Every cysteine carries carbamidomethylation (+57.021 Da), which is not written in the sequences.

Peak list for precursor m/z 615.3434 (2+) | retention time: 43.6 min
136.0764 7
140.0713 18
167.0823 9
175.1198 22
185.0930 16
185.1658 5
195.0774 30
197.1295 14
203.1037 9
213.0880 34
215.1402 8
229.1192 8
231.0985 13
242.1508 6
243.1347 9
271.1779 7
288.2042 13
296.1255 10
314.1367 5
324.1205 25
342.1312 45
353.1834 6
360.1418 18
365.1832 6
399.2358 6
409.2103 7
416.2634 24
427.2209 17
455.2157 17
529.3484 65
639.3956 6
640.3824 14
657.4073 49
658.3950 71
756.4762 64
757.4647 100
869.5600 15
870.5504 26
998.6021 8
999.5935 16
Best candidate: ETEIVQ[+0.9840]LQIR (0.60); else ETEIVQLQIR picked at isotope +1 (0.35)
From protein: Kinesin-like protein KIF16B (KIF16B, Q96L93); Residues: 643-652; Neutral mass: 1228.672 Da
Fragment annotation (first sequence): y1+ +R 175.1198; y2+ +I 288.2042; y3+ +Q 416.2634; y4+ +L 529.3484; y5+ +Q[+0.9840] 658.3950; y6+ +V 757.4647; y7+ +I 870.5504; y8+ +E 999.5935; b2+ +ET 231.0985; b3+ +E 360.1418; y2-NH3+ 271.1779; y3-NH3+ 399.2358; b2-H2O+ 213.0880; b3-H2O+ 342.1312; b4-H2O+ 455.2157; a2+ 203.1037; int. EI-CO 215.1402; int. VQ[+0.9840] 229.1192; int. LQ 242.1508; int. EI 243.1347

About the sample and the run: Origin (species): Homo sapiens. Proteins were proteolysed with trypsin. Fragmentation mode: HCD.